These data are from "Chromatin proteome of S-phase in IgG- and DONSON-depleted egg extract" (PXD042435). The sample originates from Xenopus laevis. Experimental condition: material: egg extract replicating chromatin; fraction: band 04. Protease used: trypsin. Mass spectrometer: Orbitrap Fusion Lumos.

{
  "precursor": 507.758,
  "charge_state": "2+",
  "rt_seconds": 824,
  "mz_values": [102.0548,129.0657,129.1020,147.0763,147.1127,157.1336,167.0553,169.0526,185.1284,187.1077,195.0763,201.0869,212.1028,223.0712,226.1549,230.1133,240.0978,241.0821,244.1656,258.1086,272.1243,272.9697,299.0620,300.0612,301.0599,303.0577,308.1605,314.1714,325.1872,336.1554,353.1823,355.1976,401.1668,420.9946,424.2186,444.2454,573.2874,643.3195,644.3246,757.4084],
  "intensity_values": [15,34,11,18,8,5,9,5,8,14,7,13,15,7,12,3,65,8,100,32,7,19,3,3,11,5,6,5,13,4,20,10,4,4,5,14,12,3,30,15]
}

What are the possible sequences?
EQIAEAEPK (prob. 99%)

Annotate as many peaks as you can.
147.1127 y1 +K | 244.1656 y2 +P | 444.2454 y4 +AE | 573.2874 y5 +E | 644.3246 y6 +A | 757.4084 y7 +I | 258.1086 b2 +EQ | 129.1020 y1-H2O | 226.1549 y2-H2O | 355.1976 y3-H2O | 240.0978 b2-H2O | 241.0821 b2-NH3 | 353.1823 b3-H2O | 424.2186 b4-H2O | 102.0548 a1 | 230.1133 a2 | 157.1336 int(IA-CO) | 185.1284 int(IA) | 201.0869 int(AE) | 272.1243 int(AEA) | 314.1714 int(IAE) | 401.1668 int(AEAE)

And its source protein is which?
Bromodomain adjacent to zinc finger domain protein 1A (baz1a.S, A0A1L8EZM3), residues 488 to 496.

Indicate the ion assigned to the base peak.
Ion y2 is the peak at m/z 244.1656: the last 2 residues (PK), charge 1+.

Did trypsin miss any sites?
Zero.

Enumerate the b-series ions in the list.
b2.